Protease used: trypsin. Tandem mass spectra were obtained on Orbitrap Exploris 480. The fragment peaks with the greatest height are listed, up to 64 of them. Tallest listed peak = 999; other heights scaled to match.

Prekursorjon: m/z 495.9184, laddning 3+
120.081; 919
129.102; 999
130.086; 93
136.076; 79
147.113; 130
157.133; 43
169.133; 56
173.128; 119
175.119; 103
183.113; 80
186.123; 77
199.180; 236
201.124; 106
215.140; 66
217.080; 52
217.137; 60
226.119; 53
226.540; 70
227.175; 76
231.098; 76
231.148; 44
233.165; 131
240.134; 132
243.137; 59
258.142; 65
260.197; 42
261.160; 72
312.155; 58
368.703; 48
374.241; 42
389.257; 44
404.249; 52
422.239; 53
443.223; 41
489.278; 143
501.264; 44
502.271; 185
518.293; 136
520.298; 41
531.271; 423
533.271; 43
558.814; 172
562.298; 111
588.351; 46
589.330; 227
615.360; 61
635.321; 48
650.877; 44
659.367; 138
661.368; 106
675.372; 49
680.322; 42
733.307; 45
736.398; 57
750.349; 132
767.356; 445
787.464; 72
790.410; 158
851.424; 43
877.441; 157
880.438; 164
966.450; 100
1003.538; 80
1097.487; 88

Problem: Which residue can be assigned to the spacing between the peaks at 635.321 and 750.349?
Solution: A gap of 115.028 fits aspartate (D), residue mass 115.027.

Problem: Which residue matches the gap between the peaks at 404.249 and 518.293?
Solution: The two peaks differ by 114.044; this matches asparagine (N), residue mass 114.043.

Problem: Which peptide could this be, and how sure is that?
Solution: KFLMDDFANKEK 0.99

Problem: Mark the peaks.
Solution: Imm-F (120.081); y1-H2O (129.102); y1-NH3 (130.086); y1 (147.113); b3-H2O++ (186.123); y2-H2O (258.142); y6++ (368.703); b3 (389.257); y3 (404.249); internal-ANKE (443.223); y4-NH3 (501.264); y4 (518.293); b4 (520.298); y5 (589.330); b5 (635.321); y6 (736.398); b6 (750.349); y7 (851.424); y8 (966.450); y9 (1097.487)
Looks chimeric with: LSEVGMNLK (2+, m/z 495.77): b2 (201.124); y2 (260.197); y3 (374.241); y5 (562.298); y6 (661.368); y7 (790.410); y8 (877.441)